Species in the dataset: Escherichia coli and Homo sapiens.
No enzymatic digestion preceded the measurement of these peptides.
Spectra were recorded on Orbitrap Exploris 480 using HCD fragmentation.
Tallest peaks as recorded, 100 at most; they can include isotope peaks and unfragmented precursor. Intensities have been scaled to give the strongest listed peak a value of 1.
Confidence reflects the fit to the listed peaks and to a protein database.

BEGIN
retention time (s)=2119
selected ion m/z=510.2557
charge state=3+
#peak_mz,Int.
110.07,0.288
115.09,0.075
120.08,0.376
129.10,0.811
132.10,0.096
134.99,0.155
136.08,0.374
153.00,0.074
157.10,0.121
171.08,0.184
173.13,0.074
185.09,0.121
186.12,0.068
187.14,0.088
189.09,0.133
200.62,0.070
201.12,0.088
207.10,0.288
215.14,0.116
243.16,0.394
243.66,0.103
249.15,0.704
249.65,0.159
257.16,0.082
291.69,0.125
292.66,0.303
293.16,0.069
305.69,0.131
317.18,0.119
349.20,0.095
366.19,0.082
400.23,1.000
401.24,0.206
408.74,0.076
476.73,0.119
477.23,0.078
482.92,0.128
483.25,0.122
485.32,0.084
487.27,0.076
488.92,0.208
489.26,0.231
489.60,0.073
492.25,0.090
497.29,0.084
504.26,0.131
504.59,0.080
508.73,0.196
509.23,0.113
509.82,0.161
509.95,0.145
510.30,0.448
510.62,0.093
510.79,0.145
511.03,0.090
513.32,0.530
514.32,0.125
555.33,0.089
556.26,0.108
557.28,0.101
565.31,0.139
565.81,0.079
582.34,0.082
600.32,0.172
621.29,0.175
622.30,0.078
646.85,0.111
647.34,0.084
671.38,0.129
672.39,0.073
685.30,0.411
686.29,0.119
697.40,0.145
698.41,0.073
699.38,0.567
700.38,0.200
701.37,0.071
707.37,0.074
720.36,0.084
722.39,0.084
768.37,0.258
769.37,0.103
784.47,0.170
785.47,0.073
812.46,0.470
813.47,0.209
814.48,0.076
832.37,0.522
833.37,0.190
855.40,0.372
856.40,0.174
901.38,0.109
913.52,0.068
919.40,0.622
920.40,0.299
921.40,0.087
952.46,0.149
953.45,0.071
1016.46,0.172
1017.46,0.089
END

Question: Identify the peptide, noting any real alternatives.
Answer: RKDIPSFERYM[Oxidation]A
Posterior probability: 99%

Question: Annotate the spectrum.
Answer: 400.23 = b3, 919.40 = y7, 513.32 = b4, 832.37 = y6, 685.30 = y5, 120.08 = imm. F, 136.08 = imm. Y, 855.40 = y7-CH4SO, 920.40 = y7 iso1, 768.37 = y6-CH4SO, 489.26 = parent-CH4SO 3+ iso1, 488.92 = parent-CH4SO 3+, 401.24 = b3 iso1, 833.37 = y6 iso1, 856.40 = y7-CH4SO iso1, 1016.46 = y8, 952.46 = y8-CH4SO, 697.40 = b6, 565.31 = b9 2+, 305.69 = b5 2+, 504.26 = parent-H2O 3+, 514.32 = b4 iso1, 646.85 = b10 2+, 901.38 = y7-H2O, 556.26 = y4, 769.37 = y6-CH4SO iso1, 349.20 = b6 2+, 492.25 = y4-CH4SO, 1017.46 = y8 iso1, 921.40 = y7 iso2, 720.36 = b11 2+, 257.16 = b4 2+, 504.59 = parent-NH3 3+, 565.81 = b9 2+ iso1, 487.27 = b8 2+, 489.60 = parent-CH4SO 3+ iso2, 698.41 = b6 iso1, 200.62 = b3 2+

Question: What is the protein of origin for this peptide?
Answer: 26S proteasome non-ATPase regulatory subunit 8 (PSMD8, P48556, Homo sapiens), residues 158 to 169.

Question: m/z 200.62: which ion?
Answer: At m/z 200.62 the ion is b3 2+, which denotes the first 3 residues (RKD), charge 2+.